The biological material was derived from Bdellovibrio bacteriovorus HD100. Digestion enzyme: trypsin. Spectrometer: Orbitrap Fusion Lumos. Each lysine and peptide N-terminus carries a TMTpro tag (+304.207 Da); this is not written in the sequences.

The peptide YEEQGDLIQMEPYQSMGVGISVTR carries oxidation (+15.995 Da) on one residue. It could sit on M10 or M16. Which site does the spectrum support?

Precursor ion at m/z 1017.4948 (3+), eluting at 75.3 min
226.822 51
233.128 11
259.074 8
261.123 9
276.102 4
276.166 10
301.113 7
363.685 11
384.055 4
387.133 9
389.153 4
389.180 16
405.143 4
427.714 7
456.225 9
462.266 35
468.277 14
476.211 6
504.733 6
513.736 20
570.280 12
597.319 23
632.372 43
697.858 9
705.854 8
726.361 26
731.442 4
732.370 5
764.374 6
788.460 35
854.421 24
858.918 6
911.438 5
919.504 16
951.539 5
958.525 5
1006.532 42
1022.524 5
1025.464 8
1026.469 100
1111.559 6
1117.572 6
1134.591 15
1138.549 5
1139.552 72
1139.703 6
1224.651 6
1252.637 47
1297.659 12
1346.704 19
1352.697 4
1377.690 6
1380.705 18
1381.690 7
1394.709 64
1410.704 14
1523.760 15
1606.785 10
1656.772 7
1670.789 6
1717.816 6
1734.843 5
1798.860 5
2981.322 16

Modification at M10 explains y9 at 919.504, y10 at 1006.532 and y13 at 1394.709; modification at M16 does not. Modification site M10, peptide YEEQGDLIQM[Oxidation]EPYQSMGVGISVTR.

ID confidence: very high
Fragment annotation: internal-PY-CO at 233.13 | internal-PY at 261.12 | internal-QM[Oxidation] at 276.10 | y2 at 276.17 | internal-QGD at 301.11 | internal-QM[Oxidation]E-H2O at 387.13 | internal-PYQ at 389.18 | internal-QM[Oxidation]E at 405.14 | y4 at 462.27 | b1 at 468.28 | internal-PYQS at 476.21 | b2 at 597.32 | y6 at 632.37 | y13++ at 697.86 | b3 at 726.36 | y7 at 731.44 | y8 at 788.46 | b4 at 854.42 | b5 at 911.44 | y9 at 919.50 | y10 at 1006.53 | b6 at 1026.47 | a7 at 1111.56 | y11-NH3 at 1117.57 | y11 at 1134.59 | b7 at 1139.55 | b8 at 1252.64 | y12 at 1297.66 | a9 at 1352.70 | y13-NH3 at 1377.69 | b9 at 1380.71 | y13 at 1394.71 | y14 at 1523.76 | y15-CH4SO at 1606.79 | b11 at 1656.77 | y15 at 1670.79 | y16-CH4SO at 1734.84 | y16 at 1798.86